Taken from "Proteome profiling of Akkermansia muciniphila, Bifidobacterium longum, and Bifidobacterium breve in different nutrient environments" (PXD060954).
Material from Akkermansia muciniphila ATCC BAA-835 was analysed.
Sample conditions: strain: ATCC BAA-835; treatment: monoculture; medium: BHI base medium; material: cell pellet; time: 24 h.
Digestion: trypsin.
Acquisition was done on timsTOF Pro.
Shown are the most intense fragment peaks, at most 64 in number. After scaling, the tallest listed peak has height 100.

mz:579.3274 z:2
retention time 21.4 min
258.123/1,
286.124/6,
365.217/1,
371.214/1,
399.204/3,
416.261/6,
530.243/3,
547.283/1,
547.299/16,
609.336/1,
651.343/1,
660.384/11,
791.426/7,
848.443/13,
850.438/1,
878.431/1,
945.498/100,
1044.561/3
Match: IVPGMIMGALR (99%)
Modifications: none
Elemental formula: C51H92N14O12S2
Calculated mass: 1156.6461 Da
Intensity explained: 92%
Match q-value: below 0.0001
Organism: Akkermansia muciniphila
Order taken from the database: G8-R11
What each peak is: 416.261 (y4) | 547.299 (y5 +M) | 660.384 (y6 +I) | 791.426 (y7 +M) | 848.443 (y8 +G) | 945.498 (y9 +P) | 1044.561 (y10 +V) | 399.204 (internal PGMI) | 530.243 (internal PGMIM)